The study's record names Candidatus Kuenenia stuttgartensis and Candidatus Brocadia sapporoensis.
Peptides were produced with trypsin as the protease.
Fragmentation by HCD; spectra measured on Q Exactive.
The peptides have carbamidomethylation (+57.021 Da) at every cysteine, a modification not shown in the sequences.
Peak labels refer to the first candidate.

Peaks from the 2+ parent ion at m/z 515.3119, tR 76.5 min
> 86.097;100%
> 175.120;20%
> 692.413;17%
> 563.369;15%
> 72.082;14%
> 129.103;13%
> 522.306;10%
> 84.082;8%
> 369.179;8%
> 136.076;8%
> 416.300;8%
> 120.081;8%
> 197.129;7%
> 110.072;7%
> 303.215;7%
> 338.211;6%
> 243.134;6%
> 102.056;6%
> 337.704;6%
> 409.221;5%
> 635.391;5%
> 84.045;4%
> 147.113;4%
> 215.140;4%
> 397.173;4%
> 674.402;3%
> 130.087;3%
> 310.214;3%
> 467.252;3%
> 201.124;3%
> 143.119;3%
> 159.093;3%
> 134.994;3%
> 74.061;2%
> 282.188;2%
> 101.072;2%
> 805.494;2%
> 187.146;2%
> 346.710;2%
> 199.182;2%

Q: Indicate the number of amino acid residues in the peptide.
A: 8 residues long.

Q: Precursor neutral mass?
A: 1028.609 Da, calculated as (m/z − 1.00728) × 2.

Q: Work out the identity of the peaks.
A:
- y1 +R, 175.120
- y2 +K, 303.215
- y3 +I, 416.300
- y4 +F, 563.369
- y4 2+, 282.188
- y5 +E, 692.413
- y5 2+, 346.710
- y6 +I, 805.494
- b3 +[-17.0265]-QLI, 338.211
- b4 +E, 467.252
- y5-H2O, 674.402
- y5-H2O 2+, 337.704
- a1, 84.045
- a2, 197.129
- a3, 310.214
- int IE-CO, 215.140
- int IE, 243.134
- immonium K-NH3, 84.082
- immonium L/I, 86.097
- immonium Q, 101.072
- immonium E, 102.056
- immonium F, 120.081

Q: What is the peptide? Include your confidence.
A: [-17.0265]-QLIEFIKR (0.99)

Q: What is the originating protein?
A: Putative undeca heme containing cytochrome c protein (torC, Q1Q0V4, Kuenenia stuttgartiensis), residues 6 to 13.

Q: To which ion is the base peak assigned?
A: m/z 86.097: immonium L/I, the immonium ion of leucine or isoleucine.

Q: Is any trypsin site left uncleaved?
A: Missed after K7; count 1.

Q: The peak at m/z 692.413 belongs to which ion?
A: The peak at m/z 692.413 belongs to y5, i.e. the last 5 residues (EFIKR), charge 1+.